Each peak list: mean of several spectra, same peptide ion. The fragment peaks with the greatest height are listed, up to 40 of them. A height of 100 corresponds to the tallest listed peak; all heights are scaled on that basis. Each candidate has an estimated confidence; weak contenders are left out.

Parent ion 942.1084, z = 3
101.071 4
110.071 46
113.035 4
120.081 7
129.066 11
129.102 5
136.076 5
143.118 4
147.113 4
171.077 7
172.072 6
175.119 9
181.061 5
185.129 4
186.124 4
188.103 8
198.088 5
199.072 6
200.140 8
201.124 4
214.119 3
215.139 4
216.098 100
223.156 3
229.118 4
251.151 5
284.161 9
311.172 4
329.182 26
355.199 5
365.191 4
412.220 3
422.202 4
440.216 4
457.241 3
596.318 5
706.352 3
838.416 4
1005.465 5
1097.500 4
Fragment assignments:
y5 596.32
y8 838.42
b2 216.10
b3 329.18
b5 457.24
y2-H2O 214.12
b2-H2O 198.09
b2-NH3 199.07
b3-H2O 311.17
b5-NH3 440.22
a2 188.10
int AG 129.07
int LA 185.13
int SI 201.12
int HL-CO 223.16
int HL 251.15
int HLN 365.19
imm(Q) 101.07
imm(H) 110.07
imm(F) 120.08
imm(Y) 136.08
Ranking:
1. TNLAGLMDGYFHHEASIEGGQHLNVN (60%)

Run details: The sample was taken from Escherichia coli. Fragmented using HCD.